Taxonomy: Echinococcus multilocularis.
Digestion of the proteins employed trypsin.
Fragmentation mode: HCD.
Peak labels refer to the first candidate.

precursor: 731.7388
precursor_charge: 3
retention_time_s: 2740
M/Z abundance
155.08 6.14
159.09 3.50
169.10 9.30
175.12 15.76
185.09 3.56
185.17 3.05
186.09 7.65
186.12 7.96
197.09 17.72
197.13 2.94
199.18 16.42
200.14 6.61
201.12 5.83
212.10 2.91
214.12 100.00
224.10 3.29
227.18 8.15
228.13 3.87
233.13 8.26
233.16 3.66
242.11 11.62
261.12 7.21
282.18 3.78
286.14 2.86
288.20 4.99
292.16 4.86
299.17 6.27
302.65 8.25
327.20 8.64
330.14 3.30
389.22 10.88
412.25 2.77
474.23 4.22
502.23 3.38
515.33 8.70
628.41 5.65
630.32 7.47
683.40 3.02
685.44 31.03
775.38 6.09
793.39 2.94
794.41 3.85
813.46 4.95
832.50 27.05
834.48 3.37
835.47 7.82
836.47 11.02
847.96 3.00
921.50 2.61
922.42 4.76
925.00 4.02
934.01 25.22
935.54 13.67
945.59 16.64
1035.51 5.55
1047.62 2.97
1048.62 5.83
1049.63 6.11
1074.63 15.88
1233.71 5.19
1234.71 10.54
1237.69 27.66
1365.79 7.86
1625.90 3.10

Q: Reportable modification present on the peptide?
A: Nope.

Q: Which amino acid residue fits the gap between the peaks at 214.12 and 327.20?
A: A residue mass of 113.08, that of leucine or isoleucine (L/I), matches the observed gap of 113.08.

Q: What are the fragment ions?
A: 155.08 (int(PG)), 175.12 (y1), 185.09 (int(SP)), 186.12 (a2), 197.09 (b2-NH3), 199.18 (int(LL-CO)), 200.14 (int(NL-CO)), 214.12 (b2), 224.10 (int(PGS-H2O)), 227.18 (int(LL)), 228.13 (int(NL)), 233.13 (int(PY-CO)), 242.11 (int(PGS)), 261.12 (int(PY)), 288.20 (y2), 292.16 (int(YK)), 327.20 (b3), 389.22 (int(PYK)), 502.23 (int(PGSPY)), 515.33 (y4), 628.41 (y5), 630.32 (int(PGSPYK)), 683.40 (y11(2+)), 685.44 (y6), 794.41 (int(PYKYEL)), 813.46 (y13(2+)), 832.50 (y7), 847.96 (y14-H2O(2+)), 925.00 (y16-H2O(2+)), 934.01 (y16(2+)), 945.59 (y8), 1074.63 (y9), 1237.69 (y10), 1365.79 (y11), 1625.90 (y13)

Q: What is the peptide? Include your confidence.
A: {"VNLPGSPYKYELFGLNLLR": "high"}

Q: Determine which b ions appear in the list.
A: b2 and b3.